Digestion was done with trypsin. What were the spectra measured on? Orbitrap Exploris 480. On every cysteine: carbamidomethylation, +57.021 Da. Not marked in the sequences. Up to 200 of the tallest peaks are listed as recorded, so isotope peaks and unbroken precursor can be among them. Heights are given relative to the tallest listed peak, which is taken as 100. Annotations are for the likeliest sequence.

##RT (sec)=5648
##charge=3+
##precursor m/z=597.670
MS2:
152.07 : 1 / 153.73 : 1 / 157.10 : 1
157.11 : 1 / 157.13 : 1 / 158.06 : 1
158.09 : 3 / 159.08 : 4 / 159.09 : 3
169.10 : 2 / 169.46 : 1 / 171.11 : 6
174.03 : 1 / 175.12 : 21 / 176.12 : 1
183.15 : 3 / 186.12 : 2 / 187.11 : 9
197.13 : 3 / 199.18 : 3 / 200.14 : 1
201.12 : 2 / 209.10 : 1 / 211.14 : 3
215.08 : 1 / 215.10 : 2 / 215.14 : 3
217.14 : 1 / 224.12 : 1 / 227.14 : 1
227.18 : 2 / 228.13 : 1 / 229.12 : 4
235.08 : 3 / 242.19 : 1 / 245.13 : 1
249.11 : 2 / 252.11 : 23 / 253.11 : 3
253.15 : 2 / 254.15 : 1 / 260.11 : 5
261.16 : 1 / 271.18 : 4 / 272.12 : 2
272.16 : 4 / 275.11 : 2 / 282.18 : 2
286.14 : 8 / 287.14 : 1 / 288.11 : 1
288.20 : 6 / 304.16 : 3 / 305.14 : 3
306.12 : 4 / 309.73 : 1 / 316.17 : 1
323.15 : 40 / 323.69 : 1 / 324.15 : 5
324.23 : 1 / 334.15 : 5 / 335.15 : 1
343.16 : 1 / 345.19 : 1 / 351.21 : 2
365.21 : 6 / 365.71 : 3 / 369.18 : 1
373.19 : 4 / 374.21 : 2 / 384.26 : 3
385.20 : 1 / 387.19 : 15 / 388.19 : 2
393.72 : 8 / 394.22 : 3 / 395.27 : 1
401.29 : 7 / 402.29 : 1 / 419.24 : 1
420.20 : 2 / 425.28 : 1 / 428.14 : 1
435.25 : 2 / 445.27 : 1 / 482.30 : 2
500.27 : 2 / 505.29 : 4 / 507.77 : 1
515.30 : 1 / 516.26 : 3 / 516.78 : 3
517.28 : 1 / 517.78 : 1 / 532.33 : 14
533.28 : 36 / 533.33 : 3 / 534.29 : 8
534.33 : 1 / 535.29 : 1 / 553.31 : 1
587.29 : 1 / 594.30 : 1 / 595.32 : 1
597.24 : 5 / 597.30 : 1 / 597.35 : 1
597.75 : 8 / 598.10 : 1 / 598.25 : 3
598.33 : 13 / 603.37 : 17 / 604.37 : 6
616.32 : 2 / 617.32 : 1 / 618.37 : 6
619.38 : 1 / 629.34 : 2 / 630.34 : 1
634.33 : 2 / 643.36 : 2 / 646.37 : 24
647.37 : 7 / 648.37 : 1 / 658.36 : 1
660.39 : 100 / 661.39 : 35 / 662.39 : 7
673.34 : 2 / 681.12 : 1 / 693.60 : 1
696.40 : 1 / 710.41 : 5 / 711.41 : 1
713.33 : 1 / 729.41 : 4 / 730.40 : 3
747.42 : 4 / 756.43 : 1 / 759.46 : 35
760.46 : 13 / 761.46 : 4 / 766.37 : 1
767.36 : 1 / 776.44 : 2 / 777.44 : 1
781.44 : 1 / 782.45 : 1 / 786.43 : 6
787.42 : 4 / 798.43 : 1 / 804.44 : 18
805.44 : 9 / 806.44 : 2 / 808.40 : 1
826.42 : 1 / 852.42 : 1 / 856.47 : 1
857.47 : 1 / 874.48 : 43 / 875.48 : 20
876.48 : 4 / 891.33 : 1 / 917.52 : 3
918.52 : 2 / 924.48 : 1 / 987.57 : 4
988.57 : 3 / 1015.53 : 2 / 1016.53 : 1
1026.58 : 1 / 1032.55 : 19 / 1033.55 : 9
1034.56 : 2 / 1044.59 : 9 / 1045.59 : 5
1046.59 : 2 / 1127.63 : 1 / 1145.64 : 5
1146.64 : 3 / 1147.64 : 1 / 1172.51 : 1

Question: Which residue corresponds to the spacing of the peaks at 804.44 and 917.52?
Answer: The gap is 113.08, which matches leucine or isoleucine (L/I), residue mass 113.08.

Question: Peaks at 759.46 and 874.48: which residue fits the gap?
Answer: The gap equals 115.02 and corresponds to aspartate (D), which has a residue mass of 115.03.

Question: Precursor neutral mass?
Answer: The neutral mass is 1789.988 Da, from (m/z − 1.00728) × 3.

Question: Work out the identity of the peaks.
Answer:
660.39 → y6
874.48 → y8
323.15 → b3
533.28 → b5
661.39 → y6 13C
759.46 → y7
646.37 → b6
252.11 → b2
175.12 → y1
875.48 → y8 13C
1032.55 → b10
804.44 → b8
603.37 → y5
387.19 → internal TGLD
532.33 → y4
760.46 → y7 13C
187.11 → internal DV-CO
1033.55 → b10 13C
1044.59 → y10
805.44 → b8 13C
534.29 → b5 13C
286.14 → internal GLD
393.72 → b8-H2O^2
662.39 → y6 13C2
647.37 → b6 13C
401.29 → y3
365.21 → b7-H2O^2
618.37 → a6
786.43 → b8-H2O
171.11 → internal GL
604.37 → y5 13C
288.20 → y2
324.15 → b3 13C
1145.64 → y11
1045.59 → y10 13C
260.11 → internal GAM
747.42 → b7
876.48 → y8 13C2
761.46 → y7 13C2
271.18 → y2-NH3
729.41 → b7-H2O
272.16 → internal ITG
373.19 → internal GAML
229.12 → internal LD
505.29 → a5
987.57 → y9
306.12 → b3-NH3
159.08 → internal TG
533.33 → y4 13C
394.22 → b8-H2O^2 13C
1146.64 → y11 13C
384.26 → y3-NH3
365.71 → b7-H2O^2 13C
183.15 → internal PI-CO
235.08 → b2-NH3
917.52 → b9
988.57 → y9 13C
211.14 → internal PI
516.26 → b5-NH3
516.78 → b10^2
158.09 → y1-NH3
199.18 → internal II-CO
253.11 → b2 13C
197.13 → internal IT-H2O
215.14 → internal IT
305.14 → b3-H2O
482.30 → internal PIITG
201.12 → internal LD-CO
1015.53 → b10-NH3
420.20 → b4
388.19 → internal TGLD 13C
1046.59 → y10 13C2
374.21 → b7^2
169.10 → internal AP
215.10 → internal DV
643.36 → y6-NH3
1034.56 → b10 13C2
227.18 → internal II
272.12 → internal DVG
282.18 → internal API
629.34 → b6-NH3
806.44 → b8 13C2
776.44 → a8
228.13 → internal VGA
648.37 → b6 13C2
157.10 → internal VG
254.15 → internal ITG-H2O
1026.58 → y10-H2O
1147.64 → y11 13C2
395.27 → internal APII
1127.63 → y11-H2O
630.34 → b6-NH3 13C
324.23 → internal PII
535.29 → b5 13C2
777.44 → a8 13C
316.17 → internal AML
1016.53 → b10-NH3 13C
287.14 → internal GLD 13C
425.28 → internal PIIT
856.47 → y8-H2O
534.33 → y4 13C2
224.12 → a2
209.10 → internal HA
323.69 → b6^2
507.77 → b10-H2O^2
402.29 → y3 13C
245.13 → internal ML
517.78 → b10^2 13C2
176.12 → y1 13C
619.38 → a6 13C
217.14 → internal ML-CO
419.24 → internal HAPI
343.16 → internal DVGA
515.30 → y4-NH3
157.11 → y1-H2O
517.28 → b10^2 13C

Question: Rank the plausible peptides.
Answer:
- NHAPIITGLDVGAMLIR, probability 99%

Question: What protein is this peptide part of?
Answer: ATP synthase epsilon chain, chloroplastic (atpE, A0A218N906), residues 36 to 52.

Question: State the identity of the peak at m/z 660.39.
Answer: The ion y6 accounts for m/z 660.39: the last 6 residues (GAMLIR), charge 1+.

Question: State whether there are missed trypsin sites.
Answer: None were missed.